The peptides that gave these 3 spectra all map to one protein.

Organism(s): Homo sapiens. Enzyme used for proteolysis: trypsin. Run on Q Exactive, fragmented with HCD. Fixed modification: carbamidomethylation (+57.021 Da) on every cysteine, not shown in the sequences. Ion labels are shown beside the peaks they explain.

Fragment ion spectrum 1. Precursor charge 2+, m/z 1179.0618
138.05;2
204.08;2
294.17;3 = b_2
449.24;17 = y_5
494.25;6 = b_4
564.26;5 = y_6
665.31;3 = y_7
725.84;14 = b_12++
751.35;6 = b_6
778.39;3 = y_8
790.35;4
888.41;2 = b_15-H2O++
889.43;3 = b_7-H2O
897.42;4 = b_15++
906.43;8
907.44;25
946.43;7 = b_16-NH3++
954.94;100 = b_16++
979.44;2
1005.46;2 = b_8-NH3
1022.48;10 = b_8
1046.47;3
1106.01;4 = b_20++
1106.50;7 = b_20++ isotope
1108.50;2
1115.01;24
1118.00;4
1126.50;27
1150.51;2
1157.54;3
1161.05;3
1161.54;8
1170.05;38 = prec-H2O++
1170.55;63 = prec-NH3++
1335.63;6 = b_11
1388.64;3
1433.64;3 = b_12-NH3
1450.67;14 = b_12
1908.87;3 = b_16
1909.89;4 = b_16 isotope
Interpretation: RHAEQERDELADEITN[+0.9840]SASGK (0.90) / RHAEQEDRELADEITN[+0.9840]SASGK (0.10)

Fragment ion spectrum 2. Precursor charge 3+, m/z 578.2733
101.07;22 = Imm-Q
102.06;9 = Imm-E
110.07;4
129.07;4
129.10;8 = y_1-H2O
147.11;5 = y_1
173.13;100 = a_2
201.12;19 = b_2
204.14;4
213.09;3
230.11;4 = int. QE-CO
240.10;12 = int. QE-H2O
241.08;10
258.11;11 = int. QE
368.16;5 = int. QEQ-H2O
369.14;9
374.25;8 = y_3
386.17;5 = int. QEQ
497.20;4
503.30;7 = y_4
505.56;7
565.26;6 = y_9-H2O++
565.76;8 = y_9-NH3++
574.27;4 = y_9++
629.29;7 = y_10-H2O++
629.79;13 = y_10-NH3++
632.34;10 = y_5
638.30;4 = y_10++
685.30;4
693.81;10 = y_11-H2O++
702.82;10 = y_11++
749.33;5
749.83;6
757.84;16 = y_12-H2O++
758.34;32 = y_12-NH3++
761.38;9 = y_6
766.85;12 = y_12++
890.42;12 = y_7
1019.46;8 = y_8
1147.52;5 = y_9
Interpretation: SLQEQQEEEEEARK (0.99)

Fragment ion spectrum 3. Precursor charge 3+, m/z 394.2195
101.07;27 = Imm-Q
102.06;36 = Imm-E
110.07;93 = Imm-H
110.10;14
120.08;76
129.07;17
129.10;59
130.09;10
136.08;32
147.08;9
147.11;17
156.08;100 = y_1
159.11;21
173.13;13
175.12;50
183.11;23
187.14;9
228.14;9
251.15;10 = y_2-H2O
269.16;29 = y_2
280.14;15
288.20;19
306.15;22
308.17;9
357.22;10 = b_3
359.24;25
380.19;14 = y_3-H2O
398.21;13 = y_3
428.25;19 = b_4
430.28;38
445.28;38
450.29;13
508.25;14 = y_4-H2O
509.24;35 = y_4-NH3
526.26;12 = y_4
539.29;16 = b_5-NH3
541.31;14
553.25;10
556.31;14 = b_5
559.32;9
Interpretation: KLDAQVQELH (0.99)

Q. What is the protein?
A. Myosin-10 (MYH10, P35580).